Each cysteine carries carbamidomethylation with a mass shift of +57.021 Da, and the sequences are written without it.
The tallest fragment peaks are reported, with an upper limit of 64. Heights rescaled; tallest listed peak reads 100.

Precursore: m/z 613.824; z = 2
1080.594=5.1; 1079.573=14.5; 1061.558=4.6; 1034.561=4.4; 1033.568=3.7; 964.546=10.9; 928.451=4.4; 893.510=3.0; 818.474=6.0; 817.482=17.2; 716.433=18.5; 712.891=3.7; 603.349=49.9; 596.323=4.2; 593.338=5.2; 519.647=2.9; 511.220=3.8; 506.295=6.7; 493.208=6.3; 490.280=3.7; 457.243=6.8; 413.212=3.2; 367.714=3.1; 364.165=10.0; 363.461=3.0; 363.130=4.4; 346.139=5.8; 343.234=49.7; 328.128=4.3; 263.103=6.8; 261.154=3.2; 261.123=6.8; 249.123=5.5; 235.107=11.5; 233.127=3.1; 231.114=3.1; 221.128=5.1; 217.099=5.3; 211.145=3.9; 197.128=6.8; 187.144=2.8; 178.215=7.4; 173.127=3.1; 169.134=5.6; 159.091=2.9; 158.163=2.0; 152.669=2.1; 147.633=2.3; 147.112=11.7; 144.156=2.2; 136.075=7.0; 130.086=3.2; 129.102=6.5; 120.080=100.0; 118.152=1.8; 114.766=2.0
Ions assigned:
120.080  Imm-F
129.102  y1-H2O+
130.086  y1-NH3+
136.075  Imm-Y
147.112  y1+
169.134  internal PV-CO
197.128  internal PV
211.145  internal LP
221.128  internal FT-CO
231.114  internal FT-H2O
233.127  internal PY-CO
235.107  a2+
249.123  internal FT
261.123  internal PY
263.103  b2+
343.234  y3+
457.243  internal PYPV
493.208  b4-H2O+
506.295  y4+
511.220  b4+
603.349  y5+
716.433  y6+
817.482  y7+
964.546  y8+
1061.558  y9-H2O+
1079.573  y9+
Best hit: FS(fo)FTLPYPVK
Estimated confidence: highly likely, 85%
Other candidates: (fo)-FSFTLPYPVK (less likely, 5%)
Mods: formylation on S2 | Calculated mass: 1225.6383 Da | Explained intensity: 76% | Protein match: Very-long-chain (3R)-3-hydroxyacyl-CoA dehydratase 3 (HACD3, Q9P035) | Organism: Homo sapiens | Observed mass: 1225.633 Da

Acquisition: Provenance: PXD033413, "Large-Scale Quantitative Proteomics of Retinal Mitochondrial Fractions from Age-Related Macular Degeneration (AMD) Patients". Organism: Homo sapiens. Experimental condition: material: retinal pigment epithelium, organelle-enriched fraction; clinical group: no AMD (Minnesota Grading System stage 1). Cleaved with trypsin. Spectra from Orbitrap Fusion Lumos.